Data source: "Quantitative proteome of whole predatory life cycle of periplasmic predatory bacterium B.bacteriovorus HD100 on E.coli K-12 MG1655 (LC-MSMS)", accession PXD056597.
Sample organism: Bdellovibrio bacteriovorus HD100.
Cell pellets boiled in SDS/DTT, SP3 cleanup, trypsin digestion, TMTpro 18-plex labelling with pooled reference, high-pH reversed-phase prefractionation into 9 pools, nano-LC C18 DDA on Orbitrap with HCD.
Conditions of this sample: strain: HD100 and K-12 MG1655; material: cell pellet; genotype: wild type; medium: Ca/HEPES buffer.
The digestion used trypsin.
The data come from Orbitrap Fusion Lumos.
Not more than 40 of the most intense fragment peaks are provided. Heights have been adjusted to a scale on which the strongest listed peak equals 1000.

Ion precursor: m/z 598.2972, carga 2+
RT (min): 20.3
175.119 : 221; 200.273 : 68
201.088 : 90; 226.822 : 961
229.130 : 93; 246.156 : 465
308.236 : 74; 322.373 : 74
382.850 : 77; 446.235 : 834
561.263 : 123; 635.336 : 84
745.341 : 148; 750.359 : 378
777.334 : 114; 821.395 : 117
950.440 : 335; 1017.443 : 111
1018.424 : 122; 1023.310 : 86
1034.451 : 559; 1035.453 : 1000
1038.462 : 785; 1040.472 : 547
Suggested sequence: (tmtpro)-NSEDAEAR
Assignment confidence: high, 99%
Other candidates: -
Calculated mass: 1194.5801 Da | Bonds covered: 6 of 7 | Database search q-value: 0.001 | Taxon: Bdellovibrio bacteriovorus | Measured neutral mass: 1194.580 Da | Residues the ladder does not order: S2-E3
Annotation:
446.24  y4
246.16  y2
750.36  b4
950.44  b6
175.12  y1
561.26  y5
821.40  b5
777.33  y7
229.13  y2-NH3
635.34  b3